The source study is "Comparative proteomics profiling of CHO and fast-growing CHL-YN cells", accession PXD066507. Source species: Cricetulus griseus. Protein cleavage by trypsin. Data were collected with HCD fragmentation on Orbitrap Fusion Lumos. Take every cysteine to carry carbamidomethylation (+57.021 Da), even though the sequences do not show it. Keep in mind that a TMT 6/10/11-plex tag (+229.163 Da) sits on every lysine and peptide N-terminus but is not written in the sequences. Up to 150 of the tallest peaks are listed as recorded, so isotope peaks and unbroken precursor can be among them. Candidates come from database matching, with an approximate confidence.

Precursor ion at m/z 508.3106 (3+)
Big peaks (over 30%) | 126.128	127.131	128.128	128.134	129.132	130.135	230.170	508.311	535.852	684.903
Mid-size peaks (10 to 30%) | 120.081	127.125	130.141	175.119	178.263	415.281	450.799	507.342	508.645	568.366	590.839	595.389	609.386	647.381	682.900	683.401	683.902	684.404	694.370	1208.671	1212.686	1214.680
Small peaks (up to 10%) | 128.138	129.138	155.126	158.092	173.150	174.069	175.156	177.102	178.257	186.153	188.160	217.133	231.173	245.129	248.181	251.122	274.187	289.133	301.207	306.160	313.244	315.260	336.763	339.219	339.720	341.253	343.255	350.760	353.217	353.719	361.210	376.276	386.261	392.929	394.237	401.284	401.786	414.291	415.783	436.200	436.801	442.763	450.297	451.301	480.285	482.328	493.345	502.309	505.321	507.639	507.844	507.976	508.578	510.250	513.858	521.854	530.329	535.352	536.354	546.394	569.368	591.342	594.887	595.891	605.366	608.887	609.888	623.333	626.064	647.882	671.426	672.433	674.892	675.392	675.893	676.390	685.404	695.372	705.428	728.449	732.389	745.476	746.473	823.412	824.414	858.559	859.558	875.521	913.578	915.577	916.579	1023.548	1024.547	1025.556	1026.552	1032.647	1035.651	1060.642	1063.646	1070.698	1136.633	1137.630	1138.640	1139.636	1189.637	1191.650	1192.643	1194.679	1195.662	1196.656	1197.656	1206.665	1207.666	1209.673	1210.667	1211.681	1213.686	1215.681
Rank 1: IKEALGFMR (confidence 99%)
Share of listed intensity explained: 57%; Bonds covered: 8 of 8; Organism: Cricetulus griseus; Neutral mass: 1521.910 Da; Stretches of unproven order: none
Annotated peaks:
  175.119 y1
  306.160 y2
  510.250 y4
  623.333 y5
  694.370 y6
  823.412 y7
  590.839 y8^2
  343.255 b1
  350.760 b2^2
  415.281 b3^2
  450.799 b4^2
  1070.698 b6
  535.852 b6^2
  609.386 b7^2
  158.092 y1-NH3
  289.133 y2-NH3
  436.200 y3-NH3
  315.260 a1
  502.309 precursor-H2O^3
  508.311 precursor^3
  671.426 internal KEAL
  120.081 immonium F
  230.170 intact tag
  126.128 reporter
  127.125 reporter
  127.131 reporter
  128.128 reporter
  128.134 reporter
  128.138 reporter
  129.132 reporter
  129.138 reporter
  130.135 reporter
  130.141 reporter
  231.173 intact tag 13C
  415.783 b3^2 13C
  451.301 b4^2 13C
  508.645 precursor^3 13C
  536.354 b6^2 13C
  591.342 y8^2 13C
  609.888 b7^2 13C
  695.372 y6 13C
  824.414 y7 13C